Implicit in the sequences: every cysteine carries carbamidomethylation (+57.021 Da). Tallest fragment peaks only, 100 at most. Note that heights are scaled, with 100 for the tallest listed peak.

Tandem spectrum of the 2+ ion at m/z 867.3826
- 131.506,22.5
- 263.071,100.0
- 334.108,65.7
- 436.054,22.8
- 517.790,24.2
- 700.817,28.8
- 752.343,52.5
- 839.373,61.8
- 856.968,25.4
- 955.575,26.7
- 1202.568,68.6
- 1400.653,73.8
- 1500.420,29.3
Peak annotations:
mz,ion
263.071,b2
1400.653,y12
1202.568,y10
334.108,b3
839.373,y7
752.343,y6
Interpretation: M(+15.99)DAPTSYISPETYDK
Conf.: 90%
Explained intensity: 70%
Bond coverage: 5 of 14
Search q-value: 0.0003
Order not fixed by the main ion series: M1-D2, P4-T5, S6-I8, P10-K15

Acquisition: Origin (species): Pseudomonas aeruginosa BWHPSA046. Recorded for this sample: strain: PAO1; material: total cell lysate; extract: streptavidin enrichment of desthiobiotin-clicked proteins. The enzyme used for digestion was trypsin. Instrument for these spectra: Q Exactive Plus. Where isotope peaks gave a fragment's charge, it was converted to its singly charged m/z.